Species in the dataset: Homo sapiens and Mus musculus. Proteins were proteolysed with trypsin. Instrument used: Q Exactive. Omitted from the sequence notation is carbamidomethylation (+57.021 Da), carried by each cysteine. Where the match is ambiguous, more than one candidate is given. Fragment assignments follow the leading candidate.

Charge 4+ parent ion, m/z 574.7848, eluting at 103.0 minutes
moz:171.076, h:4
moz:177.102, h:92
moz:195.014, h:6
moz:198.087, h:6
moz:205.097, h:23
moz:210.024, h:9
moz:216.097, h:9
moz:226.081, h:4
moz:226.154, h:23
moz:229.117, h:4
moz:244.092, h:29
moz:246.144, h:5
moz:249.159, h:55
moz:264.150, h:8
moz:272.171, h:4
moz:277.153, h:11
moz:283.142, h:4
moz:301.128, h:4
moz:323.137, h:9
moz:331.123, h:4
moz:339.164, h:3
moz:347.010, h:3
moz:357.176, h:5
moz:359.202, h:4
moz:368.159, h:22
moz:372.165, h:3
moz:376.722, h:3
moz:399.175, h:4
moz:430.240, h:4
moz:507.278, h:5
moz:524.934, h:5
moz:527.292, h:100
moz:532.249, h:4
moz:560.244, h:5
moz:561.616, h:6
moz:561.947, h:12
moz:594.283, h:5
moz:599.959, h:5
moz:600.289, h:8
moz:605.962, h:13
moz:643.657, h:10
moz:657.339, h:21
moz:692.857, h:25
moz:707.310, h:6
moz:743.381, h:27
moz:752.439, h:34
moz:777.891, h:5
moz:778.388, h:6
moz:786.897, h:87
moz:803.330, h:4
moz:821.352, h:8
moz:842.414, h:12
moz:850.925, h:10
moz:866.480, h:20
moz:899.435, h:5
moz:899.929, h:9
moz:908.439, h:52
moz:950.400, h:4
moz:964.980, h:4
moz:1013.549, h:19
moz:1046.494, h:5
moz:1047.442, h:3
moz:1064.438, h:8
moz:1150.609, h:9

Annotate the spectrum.
y2 +PR at 272.171 | y3 +S at 359.202 | y4 +A at 430.240 | y5 +P at 527.292 | y5(2+) at 264.150 | y7 +PK at 752.439 | y7(2+) at 376.722 | y8 +N at 866.480 | y9 +F at 1013.549 | y9(2+) at 507.278 | y10 +H at 1150.609 | y11(2+) +Y at 657.339 | y12(2+) +A at 692.857 | y13(2+) +T at 743.381 | y14(2+) +S at 786.897 | y14(3+) at 524.934 | y15(2+) +Q at 850.925 | y16(2+) +N[Deamidated] at 908.439 | y16(3+) at 605.962 | y17(2+) +L at 964.980 | y17(3+) at 643.657 | b2 +GF at 205.097 | b3 +Y at 368.159 | y14-18(2+) at 777.891 | y14-17(2+) at 778.388 | y15-17(2+) at 842.414 | y16-18(2+) at 899.435 | y16-17(2+) at 899.929 | a2 at 177.102 | int(QS-18) at 198.087 | int(QS) at 216.097 | int(PK) at 226.154 | int(LN[Deamidated]) at 229.117 | int(N[Deamidated]Q) at 244.092 | int(YL-28) at 249.159 | int(YL) at 277.153 | int(YH) at 301.128 | int(N[Deamidated]QS) at 331.123 | int(LN[Deamidated]Q) at 357.176 | int(AYH) at 372.165 | int(HFN) at 399.175

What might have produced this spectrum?
GFYLN[Deamidated]QSTAYHFNPKPASPR [fairly high]

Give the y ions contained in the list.
y2, y3, y4, y5, y7, y8, y9, y10, y11, y12, y13, y14, y15, y16 and y17.

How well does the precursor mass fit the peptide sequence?
Compared with the calculated m/z (574.7841), the error amounts to +1.2 ppm.